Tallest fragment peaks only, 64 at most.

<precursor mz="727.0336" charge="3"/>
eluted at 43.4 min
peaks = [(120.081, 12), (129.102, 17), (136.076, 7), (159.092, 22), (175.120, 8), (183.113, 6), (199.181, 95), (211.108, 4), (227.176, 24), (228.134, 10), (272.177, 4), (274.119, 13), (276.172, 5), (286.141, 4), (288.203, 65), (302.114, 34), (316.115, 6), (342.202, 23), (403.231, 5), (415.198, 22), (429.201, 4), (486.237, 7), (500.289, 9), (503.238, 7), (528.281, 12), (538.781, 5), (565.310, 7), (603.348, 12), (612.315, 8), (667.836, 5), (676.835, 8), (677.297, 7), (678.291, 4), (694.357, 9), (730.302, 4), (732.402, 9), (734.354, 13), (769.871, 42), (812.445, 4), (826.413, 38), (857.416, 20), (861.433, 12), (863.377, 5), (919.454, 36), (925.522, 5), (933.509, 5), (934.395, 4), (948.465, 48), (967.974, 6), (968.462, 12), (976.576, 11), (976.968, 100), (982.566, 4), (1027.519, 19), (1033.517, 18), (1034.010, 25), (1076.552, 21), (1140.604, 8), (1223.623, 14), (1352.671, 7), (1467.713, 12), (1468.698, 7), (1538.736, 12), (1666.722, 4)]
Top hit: IIDWLADEFKSEESIDLR
Match confidence: 90%
Mods: none; Elemental formula: C98H151N23O33; Calculated mass: 2178.0845 Da; Error: -2.5 ppm; Matched intensity: 79%; Cleavages seen: 15 of 17; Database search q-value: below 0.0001; Protein: Chaperone protein DnaK (dnaK, F0RAD4); Location: 230-247; Protein's organism: Cellulophaga lytica; Residues the ladder does not order: S14-I15
Peak labels: 976.97 y16++ | 199.18 a2 | 288.20 y2 | 948.47 y8 | 769.87 y13++ | 826.41 y14++ | 919.45 y15++ | 302.11 int DW | 1034.01 y17++ iso1 | 227.18 b2 | 342.20 b3 | 415.20 int IDW | 159.09 immonium W | 1076.55 y9 | 1033.52 y17++ | 1223.62 y10 | 734.35 y12++ | 274.12 int DW-CO | 120.08 immonium F | 603.35 y5 | 861.43 y7 | 1538.74 y13 | 528.28 b4 | 968.46 y16-NH3++ | 500.29 a4 | 175.12 y1 | 612.32 y10++ | 676.84 y11++ | 1352.67 y11 | 486.24 int DWLA | 316.12 int ADE | 538.78 y9++ | 403.23 y3 | 667.84 y11-H2O++ | 276.17 int FK | 429.20 int LADE
Further peaks fit a co-eluting peptide: INPDVSKATLLGIYENLYR [z=3] - 228.13 b2 | 565.31 y4 | 694.36 y5 | 857.42 y6 | 1027.52 y8 | 1140.60 y9

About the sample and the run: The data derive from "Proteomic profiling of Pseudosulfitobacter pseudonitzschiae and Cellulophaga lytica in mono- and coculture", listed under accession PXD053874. The study's record names Cellulophaga lytica and Pseudosulfitobacter pseudonitzschiae. Experimental condition: material: cells from agar colonies; medium: RMAR agar (1.2% agar). The digesting enzyme was trypsin. Spectra from Orbitrap Exploris 480, fragmentation method HCD.